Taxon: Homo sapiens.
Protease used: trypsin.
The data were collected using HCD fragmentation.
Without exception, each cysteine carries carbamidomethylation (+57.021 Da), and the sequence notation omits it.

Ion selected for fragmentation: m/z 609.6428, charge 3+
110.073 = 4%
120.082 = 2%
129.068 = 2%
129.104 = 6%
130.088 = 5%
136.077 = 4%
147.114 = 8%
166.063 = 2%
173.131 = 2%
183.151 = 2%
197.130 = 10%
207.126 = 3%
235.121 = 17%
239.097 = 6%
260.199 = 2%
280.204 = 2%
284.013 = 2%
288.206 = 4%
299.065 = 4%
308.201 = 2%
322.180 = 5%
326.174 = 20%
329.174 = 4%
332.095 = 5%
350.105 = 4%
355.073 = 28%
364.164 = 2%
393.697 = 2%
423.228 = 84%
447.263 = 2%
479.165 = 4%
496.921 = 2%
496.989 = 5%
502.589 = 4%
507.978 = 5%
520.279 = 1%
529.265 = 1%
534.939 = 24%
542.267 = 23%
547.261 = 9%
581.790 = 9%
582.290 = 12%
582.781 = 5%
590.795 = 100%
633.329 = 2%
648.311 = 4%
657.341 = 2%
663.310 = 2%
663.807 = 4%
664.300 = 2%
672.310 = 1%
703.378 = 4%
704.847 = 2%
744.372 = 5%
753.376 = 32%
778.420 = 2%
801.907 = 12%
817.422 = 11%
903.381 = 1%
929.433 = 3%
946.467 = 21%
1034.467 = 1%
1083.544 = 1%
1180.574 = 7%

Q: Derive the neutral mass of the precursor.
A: The calculation (m/z − 1.00728) × 3 returns 1825.907 Da.

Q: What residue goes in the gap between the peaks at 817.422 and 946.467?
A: Gap: 129.045 | Match: glutamate (E) | Residue mass: 129.043

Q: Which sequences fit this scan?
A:
- (pyro)-QIPPLDPHENGNNGTIK | 0.99

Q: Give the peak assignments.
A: 590.795 = y11++ | 423.228 = PPLD internal | 753.376 = y14++ | 534.939 = y15+++ | 542.267 = y10++ | 946.467 = y9+ | 326.174 = PLD internal | 235.121 = PH internal | 801.907 = y15++ | 582.290 = b11-H2O++ | 817.422 = y8+ | 197.130 = a2+ | 581.790 = y11-H2O++ | 147.114 = y1+ | 1180.574 = y11+ | 129.104 = y1-H2O+ | 130.088 = y1-NH3+ | 744.372 = y14-H2O++ | 582.781 = b11-NH3++ | 322.180 = b3+ | 648.311 = b12++ | 110.073 = immonium H | 703.378 = y7+ | 502.589 = y14+++ | 207.126 = PH-CO internal | 929.433 = y9-NH3+ | 657.341 = PPLDPH internal | 364.164 = PHE internal | 260.199 = y2+ | 308.201 = IPP internal | 704.847 = y13++ | 520.279 = PPLDP internal